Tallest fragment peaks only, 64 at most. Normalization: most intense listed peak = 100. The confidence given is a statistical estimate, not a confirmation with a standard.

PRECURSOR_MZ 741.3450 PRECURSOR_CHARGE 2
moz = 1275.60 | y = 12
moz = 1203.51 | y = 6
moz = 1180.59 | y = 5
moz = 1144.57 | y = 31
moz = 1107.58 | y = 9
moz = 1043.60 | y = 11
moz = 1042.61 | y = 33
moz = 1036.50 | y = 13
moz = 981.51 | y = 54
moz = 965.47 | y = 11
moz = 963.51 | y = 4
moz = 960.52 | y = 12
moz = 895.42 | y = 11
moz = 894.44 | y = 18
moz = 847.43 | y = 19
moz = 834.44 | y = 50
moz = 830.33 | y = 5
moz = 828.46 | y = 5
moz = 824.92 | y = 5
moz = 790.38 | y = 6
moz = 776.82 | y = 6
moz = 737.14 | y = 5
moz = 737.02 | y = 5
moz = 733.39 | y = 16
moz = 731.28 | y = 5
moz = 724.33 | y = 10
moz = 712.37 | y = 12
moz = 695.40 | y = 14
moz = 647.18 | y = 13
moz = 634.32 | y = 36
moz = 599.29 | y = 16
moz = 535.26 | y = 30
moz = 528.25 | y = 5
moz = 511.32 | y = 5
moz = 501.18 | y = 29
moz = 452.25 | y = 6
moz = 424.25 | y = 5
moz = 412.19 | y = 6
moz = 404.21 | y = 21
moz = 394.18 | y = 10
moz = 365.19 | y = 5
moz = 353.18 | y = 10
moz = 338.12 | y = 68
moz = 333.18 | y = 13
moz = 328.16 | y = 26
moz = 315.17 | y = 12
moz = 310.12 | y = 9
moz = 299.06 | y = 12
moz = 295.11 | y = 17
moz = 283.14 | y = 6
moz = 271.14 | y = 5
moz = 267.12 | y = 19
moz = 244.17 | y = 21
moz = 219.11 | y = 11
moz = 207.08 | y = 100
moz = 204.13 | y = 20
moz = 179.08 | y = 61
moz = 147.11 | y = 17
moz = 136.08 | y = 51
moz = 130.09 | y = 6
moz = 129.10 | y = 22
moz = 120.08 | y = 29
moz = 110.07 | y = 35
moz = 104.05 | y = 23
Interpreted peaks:
m/z 147.11: y1 +K
m/z 204.13: y2 +G
m/z 333.18: y3 +E
m/z 404.21: y4 +A
m/z 535.26: y5 +M
m/z 634.32: y6 +V
m/z 733.39: y7 +V
m/z 834.44: y8 +T
m/z 981.51: y9 +F
m/z 1144.57: y10 +Y
m/z 207.08: b1 +[Carbamyl]-Y
m/z 338.12: b2 +M
m/z 501.18: b3 +Y
m/z 129.10: y1-H2O
m/z 130.09: y1-NH3
m/z 315.17: y3-H2O
m/z 731.28: b5-H2O
m/z 179.08: a1
m/z 310.12: a2
m/z 267.12: internal-MY-CO
m/z 295.11: internal-MY
m/z 394.18: internal-YFT-H2O
m/z 412.19: internal-YFT
m/z 104.05: immonium M
m/z 120.08: immonium F
m/z 136.08: immonium Y
First choice: [Carbamyl]-YMYFTVVMAEGK
ID confidence: confident
Formula: C68H100N14O19S2; Monoisotopic mass: 1480.6731 Da; Precursor mass error: +1.6 ppm; Share of listed intensity explained: 64%; Bonds covered: 11 of 11; Protein's organism: Homo sapiens

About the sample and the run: Sample organism: Homo sapiens. Sample details: strain: U2OS; treatment: untreated; time: 0 h; extract: His10-SUMO-2 conjugate purification (denaturing). The digest was prepared with trypsin. MS2 fragmentation method: HCD.